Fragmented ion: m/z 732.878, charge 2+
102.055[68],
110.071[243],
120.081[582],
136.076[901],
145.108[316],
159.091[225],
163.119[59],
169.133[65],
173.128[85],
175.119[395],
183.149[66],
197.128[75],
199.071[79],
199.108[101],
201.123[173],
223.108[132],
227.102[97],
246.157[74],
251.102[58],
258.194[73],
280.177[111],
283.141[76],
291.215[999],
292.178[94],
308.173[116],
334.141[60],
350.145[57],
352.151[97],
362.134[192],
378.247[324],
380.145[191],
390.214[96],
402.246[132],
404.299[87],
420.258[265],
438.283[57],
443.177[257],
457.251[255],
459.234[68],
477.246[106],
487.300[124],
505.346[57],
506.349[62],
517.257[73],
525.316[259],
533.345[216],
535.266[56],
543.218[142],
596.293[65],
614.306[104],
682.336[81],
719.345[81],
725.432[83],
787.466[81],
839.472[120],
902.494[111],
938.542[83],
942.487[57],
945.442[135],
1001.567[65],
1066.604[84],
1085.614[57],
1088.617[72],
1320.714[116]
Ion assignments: y1 +K(+144.10) (291.22); y2 +S (378.25); y3 +F (525.32); y5 +SL (725.43); y6 +N (839.47); y7 +V (938.54); y8 +F (1085.61); b3 +(+42.01)-SSY (380.15); b2-18 (199.07); b3-18 (362.13); a1 (102.06); a3 (352.15); SL-28 internal (173.13); SL internal (201.12); SY-28 internal (223.11); SY internal (251.10); imm. F (120.08); imm. Y (136.08); whole tag (145.11)
ID: (+42.01)-SSYFVNSLFSK(+144.10)
Estimated confidence: secure
Chemical formula: C66[13C]3H101N14[15N]O20
Monoisotopic mass: 1463.7418 Da
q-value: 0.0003
From protein: Homeobox protein Hox-B8 (Hoxb8, P09632)

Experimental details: This one is from Mus musculus. Sample conditions: material: sperm; itraq mix: Cmtm4 knockout and wild type. The protein sample was treated with trypsin for digestion. Instrument of acquisition: Q Exactive.